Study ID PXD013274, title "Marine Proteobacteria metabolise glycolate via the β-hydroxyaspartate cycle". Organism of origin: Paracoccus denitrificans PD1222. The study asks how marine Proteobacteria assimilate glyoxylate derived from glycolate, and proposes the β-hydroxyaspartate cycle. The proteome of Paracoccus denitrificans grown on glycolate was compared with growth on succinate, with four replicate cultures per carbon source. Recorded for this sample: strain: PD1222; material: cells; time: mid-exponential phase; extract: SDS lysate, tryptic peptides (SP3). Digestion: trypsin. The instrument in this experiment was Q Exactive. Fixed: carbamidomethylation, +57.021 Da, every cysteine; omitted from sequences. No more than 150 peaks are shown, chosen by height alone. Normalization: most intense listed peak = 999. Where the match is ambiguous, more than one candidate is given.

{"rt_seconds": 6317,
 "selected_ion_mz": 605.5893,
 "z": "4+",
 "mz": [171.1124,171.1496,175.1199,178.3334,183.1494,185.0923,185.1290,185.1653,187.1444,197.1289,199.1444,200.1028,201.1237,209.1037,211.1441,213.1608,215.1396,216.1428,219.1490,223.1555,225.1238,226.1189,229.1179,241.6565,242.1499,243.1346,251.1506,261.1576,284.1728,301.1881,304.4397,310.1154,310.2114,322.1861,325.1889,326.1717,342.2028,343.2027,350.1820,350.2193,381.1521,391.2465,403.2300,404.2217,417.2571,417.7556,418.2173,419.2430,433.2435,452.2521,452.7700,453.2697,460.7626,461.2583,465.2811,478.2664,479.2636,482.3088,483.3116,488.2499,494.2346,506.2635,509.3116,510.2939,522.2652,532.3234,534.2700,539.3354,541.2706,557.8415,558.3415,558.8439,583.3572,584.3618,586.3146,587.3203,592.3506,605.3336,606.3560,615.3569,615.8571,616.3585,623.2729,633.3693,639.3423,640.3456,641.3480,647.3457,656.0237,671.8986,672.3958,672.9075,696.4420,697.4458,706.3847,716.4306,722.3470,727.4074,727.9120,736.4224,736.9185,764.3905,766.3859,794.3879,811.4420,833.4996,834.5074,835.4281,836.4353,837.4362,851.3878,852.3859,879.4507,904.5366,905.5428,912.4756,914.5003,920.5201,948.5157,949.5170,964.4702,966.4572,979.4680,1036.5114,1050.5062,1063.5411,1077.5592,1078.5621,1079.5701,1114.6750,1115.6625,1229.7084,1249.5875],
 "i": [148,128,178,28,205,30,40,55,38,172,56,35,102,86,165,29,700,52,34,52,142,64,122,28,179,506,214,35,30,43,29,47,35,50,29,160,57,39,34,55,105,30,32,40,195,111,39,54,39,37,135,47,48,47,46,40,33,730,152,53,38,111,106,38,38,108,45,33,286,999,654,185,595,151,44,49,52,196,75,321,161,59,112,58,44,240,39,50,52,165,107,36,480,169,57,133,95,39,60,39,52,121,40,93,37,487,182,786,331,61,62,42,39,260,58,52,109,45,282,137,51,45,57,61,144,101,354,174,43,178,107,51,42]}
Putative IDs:
1. LEVIHGDALEIDPLAHLTPPIR (0.99)
PTMs: none
Calculated monoisotopic mass: 2418.3271 Da
Precursor mass error: +0.4 ppm
Matched intensity: 75%
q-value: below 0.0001
Protein: Ribosomal RNA small subunit methyltransferase A (rsmA, A1B0G4)
Position in protein: 97-118
Organism: Paracoccus denitrificans
Neutral mass: 2418.328 Da
Labelled peaks:
| m/z | ion |
|---|---|
| 175.1199 | y1+ |
| 183.1494 | int. PL-CO |
| 185.1290 | int. AL |
| 185.1653 | int. VI-CO |
| 201.1237 | int. EV-CO |
| 209.1037 | int. AH |
| 211.1441 | int. PL |
| 213.1608 | int. VI |
| 215.1396 | a2+ |
| 216.1428 | a2+ isotope |
| 223.1555 | int. IH-CO |
| 225.1238 | b2-H2O+ |
| 229.1179 | int. EV |
| 241.6565 | y4++ |
| 243.1346 | b2+ |
| 251.1506 | int. IH |
| 310.1154 | int. HGD |
| 322.1861 | int. LAH |
| 325.1889 | b6++ |
| 326.1717 | int. IDP |
| 342.2028 | b3+ |
| 350.2193 | int. VIH |
| 381.1521 | int. HGDA |
| 417.2571 | y7++ |
| 417.7556 | y7++ isotope |
| 418.2173 | b8++ |
| 419.2430 | int. PLAH |
| 452.7700 | y8++ |
| 453.2697 | y8++ isotope |
| 465.2811 | y4-NH3+ |
| 479.2636 | int. EVIH |
| 482.3088 | y4+ |
| 483.3116 | y4+ isotope |
| 509.3116 | y9++ |
| 532.3234 | int. PLAHL |
| 557.8415 | y10++ |
| 558.3415 | y10++ isotope |
| 558.8439 | y10++ 2nd isotope |
| 583.3572 | y5+ |
| 584.3618 | y5+ isotope |
| 592.3506 | b5+ |
| 615.3569 | y11++ |
| 615.8571 | y11++ isotope |
| 616.3585 | y11++ 2nd isotope |
| 633.3693 | int. PLAHLT |
| 671.8986 | y12++ |
| 672.3958 | y12++ isotope |
| 696.4420 | y6+ |
| 697.4458 | y6+ isotope |
| 727.4074 | y13-H2O++ |
| 727.9120 | y13-NH3++ |
| 736.4224 | y13++ |
| 736.9185 | y13++ isotope |
| 764.3905 | b7+ |
| 833.4996 | y7+ |
| 834.5074 | y7+ isotope |
| 835.4281 | b8+ |
| 836.4353 | b8+ isotope |
| 837.4362 | b8+ 2nd isotope |
| 904.5366 | y8+ |
| 905.5428 | y8+ isotope |
| 914.5003 | y17++ |
| 920.5201 | a9+ |
| 948.5157 | b9+ |
| 949.5170 | b9+ isotope |
| 1077.5592 | b10+ |
| 1078.5621 | b10+ isotope |
| 1079.5701 | b10+ 2nd isotope |
| 1114.6750 | y10+ |
| 1229.7084 | y11+ |